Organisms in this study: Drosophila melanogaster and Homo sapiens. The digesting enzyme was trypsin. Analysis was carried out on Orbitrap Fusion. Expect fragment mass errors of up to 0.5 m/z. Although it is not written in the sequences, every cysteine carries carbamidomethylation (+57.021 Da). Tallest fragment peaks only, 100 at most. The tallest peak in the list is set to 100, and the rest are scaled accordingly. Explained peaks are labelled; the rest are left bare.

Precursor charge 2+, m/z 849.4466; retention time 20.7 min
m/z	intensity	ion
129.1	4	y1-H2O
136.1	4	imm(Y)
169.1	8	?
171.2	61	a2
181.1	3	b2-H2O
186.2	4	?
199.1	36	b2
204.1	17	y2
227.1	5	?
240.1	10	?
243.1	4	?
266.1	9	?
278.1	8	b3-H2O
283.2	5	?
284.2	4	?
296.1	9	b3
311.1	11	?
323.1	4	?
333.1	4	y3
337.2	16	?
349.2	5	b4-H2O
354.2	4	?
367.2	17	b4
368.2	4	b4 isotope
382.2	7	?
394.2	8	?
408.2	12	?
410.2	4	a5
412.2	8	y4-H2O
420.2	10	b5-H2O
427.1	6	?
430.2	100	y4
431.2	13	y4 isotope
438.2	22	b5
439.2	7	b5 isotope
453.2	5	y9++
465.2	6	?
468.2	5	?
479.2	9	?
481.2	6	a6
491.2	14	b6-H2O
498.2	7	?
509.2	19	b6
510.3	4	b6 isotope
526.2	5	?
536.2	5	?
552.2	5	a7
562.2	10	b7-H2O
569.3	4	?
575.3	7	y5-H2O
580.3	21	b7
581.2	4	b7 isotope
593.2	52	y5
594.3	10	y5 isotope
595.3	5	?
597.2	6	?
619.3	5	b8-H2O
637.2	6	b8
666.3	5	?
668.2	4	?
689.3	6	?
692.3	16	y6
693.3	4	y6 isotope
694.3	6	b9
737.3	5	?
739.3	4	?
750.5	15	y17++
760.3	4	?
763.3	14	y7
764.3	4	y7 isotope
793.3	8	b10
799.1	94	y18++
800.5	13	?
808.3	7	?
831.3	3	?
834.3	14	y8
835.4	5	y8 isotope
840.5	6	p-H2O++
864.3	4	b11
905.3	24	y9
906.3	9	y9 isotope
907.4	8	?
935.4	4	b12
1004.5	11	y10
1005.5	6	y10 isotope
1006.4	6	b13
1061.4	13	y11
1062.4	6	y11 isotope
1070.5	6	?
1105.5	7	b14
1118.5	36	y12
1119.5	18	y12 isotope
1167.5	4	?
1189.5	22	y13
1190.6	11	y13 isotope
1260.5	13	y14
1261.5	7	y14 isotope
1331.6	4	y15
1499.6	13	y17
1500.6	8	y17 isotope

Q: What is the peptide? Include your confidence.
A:
- TPPAAAAGGVAAAVYPEGK	0.99

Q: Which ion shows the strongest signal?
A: What appears at m/z 430.2 is y4, namely the last 4 residues (PEGK), charge 1+.

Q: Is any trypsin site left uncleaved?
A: It has none.